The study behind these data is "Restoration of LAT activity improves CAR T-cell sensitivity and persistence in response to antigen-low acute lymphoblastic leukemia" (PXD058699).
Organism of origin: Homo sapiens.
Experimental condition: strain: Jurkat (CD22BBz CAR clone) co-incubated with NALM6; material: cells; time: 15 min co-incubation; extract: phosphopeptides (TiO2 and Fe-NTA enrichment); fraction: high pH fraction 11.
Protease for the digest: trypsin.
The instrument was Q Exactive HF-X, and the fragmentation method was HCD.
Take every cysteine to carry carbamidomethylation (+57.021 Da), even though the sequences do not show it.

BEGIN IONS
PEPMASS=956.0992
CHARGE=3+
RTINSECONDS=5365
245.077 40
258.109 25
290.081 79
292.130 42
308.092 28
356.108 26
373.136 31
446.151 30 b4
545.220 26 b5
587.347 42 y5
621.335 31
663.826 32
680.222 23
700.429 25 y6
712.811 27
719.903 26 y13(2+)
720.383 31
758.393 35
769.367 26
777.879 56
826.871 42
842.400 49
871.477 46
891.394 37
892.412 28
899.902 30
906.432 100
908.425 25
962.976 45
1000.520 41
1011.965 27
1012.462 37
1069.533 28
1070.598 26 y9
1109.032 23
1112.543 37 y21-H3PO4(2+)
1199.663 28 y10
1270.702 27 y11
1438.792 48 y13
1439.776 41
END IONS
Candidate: DSDQVAQSDGEES(ph)PAAEEQLLGEHIK(+4)
Match probability: 0.70
Runners-up: DSDQVAQS(ph)DGEESPAAEEQLLGEHIK(+4) (0.20)
Localization is not certain.
Protein's organism: Homo sapiens
Neutral mass: 2865.276 Da